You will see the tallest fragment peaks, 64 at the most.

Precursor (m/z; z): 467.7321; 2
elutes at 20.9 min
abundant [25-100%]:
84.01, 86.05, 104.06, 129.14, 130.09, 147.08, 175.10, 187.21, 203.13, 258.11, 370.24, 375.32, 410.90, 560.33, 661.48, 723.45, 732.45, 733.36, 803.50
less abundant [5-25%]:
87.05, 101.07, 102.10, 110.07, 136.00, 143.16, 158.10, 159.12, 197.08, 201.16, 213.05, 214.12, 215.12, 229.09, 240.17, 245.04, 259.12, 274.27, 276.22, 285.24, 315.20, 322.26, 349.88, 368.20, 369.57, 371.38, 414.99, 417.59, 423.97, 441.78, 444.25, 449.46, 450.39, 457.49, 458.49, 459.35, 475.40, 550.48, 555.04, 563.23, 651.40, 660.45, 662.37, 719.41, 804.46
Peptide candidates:
1. MAATWQAR (confidence 0.98)
Modified residues: none
Molecular formula: C40H63N13O11S
Precursor mass error: +0.6 ppm
Cleavages seen: 4 of 7
Protein match: Alpha-galactosidase (TGME49_254880, S8FD94)
Residues whose order the peaks leave open: W5-R8
Annotation: 158.10 is y1-NH3; 159.12 is immonium W; 175.10 is a2 or y1; 203.13 is b2; 274.27 is b3; 375.32 is b4; 560.33 is y4; 661.48 is y5; 662.37 is y5 isotope; 732.45 is y6; 733.36 is y6 isotope; 803.50 is y7; 804.46 is y7 isotope

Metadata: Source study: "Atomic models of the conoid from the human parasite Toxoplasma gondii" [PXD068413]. This sample is of Toxoplasma gondii origin. The enzyme used for digestion was trypsin. Instrument: Orbitrap Eclipse. Fragment tolerance: 0.5 m/z.